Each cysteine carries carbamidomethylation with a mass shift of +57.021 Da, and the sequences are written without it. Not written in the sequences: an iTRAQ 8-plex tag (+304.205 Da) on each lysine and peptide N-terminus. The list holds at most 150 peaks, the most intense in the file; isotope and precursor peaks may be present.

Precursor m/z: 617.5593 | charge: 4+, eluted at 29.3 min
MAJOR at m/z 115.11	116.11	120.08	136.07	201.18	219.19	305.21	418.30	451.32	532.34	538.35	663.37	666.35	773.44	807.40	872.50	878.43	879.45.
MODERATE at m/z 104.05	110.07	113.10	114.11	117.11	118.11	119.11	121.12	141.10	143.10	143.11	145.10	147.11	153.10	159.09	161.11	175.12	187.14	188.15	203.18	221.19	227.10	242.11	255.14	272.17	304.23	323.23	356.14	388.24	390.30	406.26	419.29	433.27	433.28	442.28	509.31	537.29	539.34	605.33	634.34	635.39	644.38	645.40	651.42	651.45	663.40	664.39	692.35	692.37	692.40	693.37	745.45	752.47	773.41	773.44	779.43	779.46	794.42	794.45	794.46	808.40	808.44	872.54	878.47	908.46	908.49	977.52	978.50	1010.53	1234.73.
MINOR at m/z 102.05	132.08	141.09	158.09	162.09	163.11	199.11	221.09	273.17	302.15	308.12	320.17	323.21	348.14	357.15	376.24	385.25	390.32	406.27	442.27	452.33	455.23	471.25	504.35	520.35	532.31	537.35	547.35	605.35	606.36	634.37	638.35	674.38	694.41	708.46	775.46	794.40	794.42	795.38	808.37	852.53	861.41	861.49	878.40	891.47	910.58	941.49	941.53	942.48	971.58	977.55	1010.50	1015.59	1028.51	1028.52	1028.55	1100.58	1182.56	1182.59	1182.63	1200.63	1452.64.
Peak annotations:
Imm-M 104.05
tag reporter 113.10
tag reporter 114.11
tag reporter 115.11
tag reporter 116.11
tag reporter 117.11
tag reporter 118.11
tag reporter 119.11
tag reporter 121.12
Imm-Y 136.07
Imm-W 159.09
cleaved tag 305.21
int YGS 308.12
b1 406.26
y1 451.32
a2 509.31
y2-H2O 520.35
b2 537.29
y2 538.35
a3 638.35
y3 651.42
b3 666.35
y4 708.46
b4 779.43
y6 852.53
b5 908.46
y7 1015.59
b9 1452.64
Candidate peptides:
* TMELEWDNEYGSGISK	99%
Modifications: only the fixed ones
Elemental formula: C94[13C]14H167N25[15N]2O36S
Monoisotopic mass: 2466.2198 Da
Precursor mass error: -4.7 ppm
Cleavages seen: 11 of 15
Protein match: Methylcrotonoyl-CoA carboxylase subunit alpha (Ahy_A02g008765, A0A445EFE9)
Position in protein: 561-576
Protein's organism: Arachis hypogaea
Observed mass: 2466.208 Da

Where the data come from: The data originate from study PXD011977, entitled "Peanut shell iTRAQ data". Species of origin: Arachis hypogaea. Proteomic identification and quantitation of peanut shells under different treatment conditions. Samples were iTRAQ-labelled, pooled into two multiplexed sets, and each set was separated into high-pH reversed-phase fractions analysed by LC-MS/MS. Recorded for this sample: run type: fraction series; material: shell; extract: high-pH reversed-phase peptide fraction; itraq channels: mixed treatment conditions. The protein sample was treated with trypsin for digestion. The measurements were made on TripleTOF 5600.